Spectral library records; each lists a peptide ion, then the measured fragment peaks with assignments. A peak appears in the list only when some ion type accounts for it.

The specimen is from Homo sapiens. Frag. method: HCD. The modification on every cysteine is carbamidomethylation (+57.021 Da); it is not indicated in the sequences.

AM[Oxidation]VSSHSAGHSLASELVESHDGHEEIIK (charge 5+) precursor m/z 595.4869
110.07=188 <Imm-H>
129.10=179 <y1-H2O>
130.09=149 <y1-NH3>
147.11=290 <y1>
155.08=126 <b2-CH4SO>
217.08=131 <int SE>
219.08=557 <b2>
260.20=206 <y2>
464.90=160 <y12+++>
491.22=161 <b10++>
525.73=145 <b11-H2O++>
534.73=290 <b11++>
539.27=273 <y9++>
582.27=162 <b12-H2O++>
582.69=161 <parent-CH4SO^5>
582.78=610 <y10++>
582.89=230 <parent-CH4SO^5 13C>
591.27=144 <b12++>
592.09=139 <parent-NH3^5>
592.28=138 <parent-NH3^5 13C>
626.79=270 <b13++>
638.30=410 <y11-H2O++>
638.81=458 <y11-H2O++ 13C>
647.31=854 <y11++>
661.30=283 <b14-H2O++>
670.30=126 <b14++>
696.84=999 <y12++>
725.82=369 <b15-H2O++>
726.33=479 <b15-H2O++ 13C>
734.83=667 <b15++>
753.39=399 <y13++>
753.89=403 <y13++ 13C>
791.37=278 <b16++>
817.91=147 <y14++>
818.41=193 <y14++ 13C>
825.45=202 <y7>
861.42=463 <y15++>
896.94=602 <y16++>
940.47=225 <y8>
1164.56=131 <y10>
Estimated confidence: 0.99

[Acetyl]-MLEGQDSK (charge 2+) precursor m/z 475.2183
129.10=104 <y1-H2O>
130.09=31 <y1-NH3>
146.06=187 <a1>
147.11=60 <y1>
174.06=109 <b1>
186.09=40 <int GQ>
203.07=14 <int DS>
215.14=276 <int LE-CO>
216.14=36 <y2-H2O>
234.14=324 <y2>
243.13=234 <int LE>
244.09=12 <int QD>
269.13=10 <b2-H2O>
287.14=129 <b2>
300.16=20 <int LEG>
301.11=54 <int GQD>
331.16=19 <y3-H2O>
349.17=146 <y3>
379.69=10 <y7-H2O++>
388.15=31 <int GQDS>
388.69=79 <y7++>
428.21=11 <int LEGQ>
430.16=29 <int EGQD>
459.22=20 <y4-H2O>
460.20=32 <y4-NH3>
477.23=40 <y4>
516.24=41 <y5-H2O>
534.25=999 <y5>
645.28=255 <y6-H2O>
663.29=807 <y6>
758.37=23 <y7-H2O>
776.38=386 <y7>
Estimated confidence: 0.99